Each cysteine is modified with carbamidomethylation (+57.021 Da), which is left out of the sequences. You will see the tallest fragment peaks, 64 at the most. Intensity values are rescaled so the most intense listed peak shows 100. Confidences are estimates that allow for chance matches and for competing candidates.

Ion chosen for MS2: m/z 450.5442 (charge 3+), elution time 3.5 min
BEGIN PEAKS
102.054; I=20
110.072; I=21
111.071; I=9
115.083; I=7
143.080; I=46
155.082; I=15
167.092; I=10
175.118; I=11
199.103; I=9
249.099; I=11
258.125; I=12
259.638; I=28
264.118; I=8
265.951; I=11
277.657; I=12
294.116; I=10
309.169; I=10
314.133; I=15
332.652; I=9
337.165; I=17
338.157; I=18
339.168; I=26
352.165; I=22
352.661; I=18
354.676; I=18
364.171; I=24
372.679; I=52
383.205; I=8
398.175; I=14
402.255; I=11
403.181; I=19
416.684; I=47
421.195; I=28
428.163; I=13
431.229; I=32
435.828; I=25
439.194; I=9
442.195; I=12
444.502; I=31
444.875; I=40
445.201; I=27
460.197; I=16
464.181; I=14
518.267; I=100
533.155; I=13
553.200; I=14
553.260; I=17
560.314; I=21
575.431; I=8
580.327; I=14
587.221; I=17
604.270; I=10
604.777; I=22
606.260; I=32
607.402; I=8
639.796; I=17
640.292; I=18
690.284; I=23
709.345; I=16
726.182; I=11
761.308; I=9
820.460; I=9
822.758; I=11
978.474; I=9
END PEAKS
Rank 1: AAGHPGDPESQQR
Certainty: very high, 99%
Mods: none | Elemental formula: C54H84N20O21 | Precursor error: -0.9 ppm | Backbone bonds with an ion: 8 of 12 | Stretches of unproven order: G3-H4, P5-D7
Explained peaks: 102.054 is imm(E), 110.072 is imm(H), 143.080 is b2, 155.082 is internal PG, 175.118 is y1, 259.638 is y4++, 314.133 is internal PES, 337.165 is b4, 352.165 is b8++, 364.171 is y6-NH3++, 372.679 is y6++, 416.684 is b9++, 421.195 is y7-H2O++, 431.229 is y3, 444.875 is precursor-NH3+++, 460.197 is b10++, 518.267 is y4, 604.270 is y11++, 606.260 is b7, 639.796 is y12++, 640.292 is y12++ iso1

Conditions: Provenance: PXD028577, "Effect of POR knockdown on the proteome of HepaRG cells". The sample was obtained from Homo sapiens. The sample: strain: HepaRG; material: differentiated HepaRG cells. Proteolysis: trypsin. MS/MS acquired on 6550 iFunnel Q-TOF LC/MS.